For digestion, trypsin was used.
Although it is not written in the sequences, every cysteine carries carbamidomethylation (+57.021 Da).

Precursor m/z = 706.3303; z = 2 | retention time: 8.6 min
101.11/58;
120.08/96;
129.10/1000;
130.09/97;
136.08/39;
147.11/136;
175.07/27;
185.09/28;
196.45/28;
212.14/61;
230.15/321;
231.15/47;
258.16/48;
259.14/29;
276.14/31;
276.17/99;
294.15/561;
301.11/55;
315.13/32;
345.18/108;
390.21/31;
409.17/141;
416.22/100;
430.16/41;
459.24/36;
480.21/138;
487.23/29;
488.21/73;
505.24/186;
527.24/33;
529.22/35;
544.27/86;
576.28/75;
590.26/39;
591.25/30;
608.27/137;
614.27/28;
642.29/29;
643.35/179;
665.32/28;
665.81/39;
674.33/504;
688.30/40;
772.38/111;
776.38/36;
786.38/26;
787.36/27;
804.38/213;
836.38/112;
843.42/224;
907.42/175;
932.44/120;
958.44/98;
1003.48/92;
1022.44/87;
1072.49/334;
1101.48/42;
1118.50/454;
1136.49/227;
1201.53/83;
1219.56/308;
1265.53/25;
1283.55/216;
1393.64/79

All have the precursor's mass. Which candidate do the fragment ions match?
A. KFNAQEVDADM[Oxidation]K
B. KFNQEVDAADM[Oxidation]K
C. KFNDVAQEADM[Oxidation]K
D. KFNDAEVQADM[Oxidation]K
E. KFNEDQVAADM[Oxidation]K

It is D, KFNDAEVQADM[Oxidation]K.

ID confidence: near certain
Matched peaks:
- y1, 147.11
- y2, 294.15
- y3, 409.17
- y4, 480.21
- y5, 608.27
- y7, 836.38
- y8, 907.42
- y9, 1022.44
- y10, 1136.49
- y11, 1283.55
- b2, 276.17
- b3, 390.21
- b4, 505.24
- b5, 576.28
- b7, 804.38
- b8, 932.44
- b9, 1003.48
- b10, 1118.50
- b11, 1265.53
- y1-H2O, 129.10
- y1-NH3, 130.09
- y2-CH4SO, 230.15
- y2-H2O, 276.14
- y5-CH4SO, 544.27
- y5-H2O, 590.26
- y5-NH3, 591.25
- y7-CH4SO, 772.38
- y8-CH4SO, 843.42
- y10-CH4SO, 1072.49
- y11-CH4SO, 1219.56
- b2-H2O, 258.16
- b2-NH3, 259.14
- b4-H2O, 487.23
- b4-NH3, 488.21
- b6-NH3, 688.30
- b7-H2O, 786.38
- b7-NH3, 787.36
- b10-NH3, 1101.48
- a1, 101.11
- p-CH4SO++, 674.33
- NDA internal, 301.11
- QAD internal, 315.13
- NDAE internal, 430.16
- F immonium, 120.08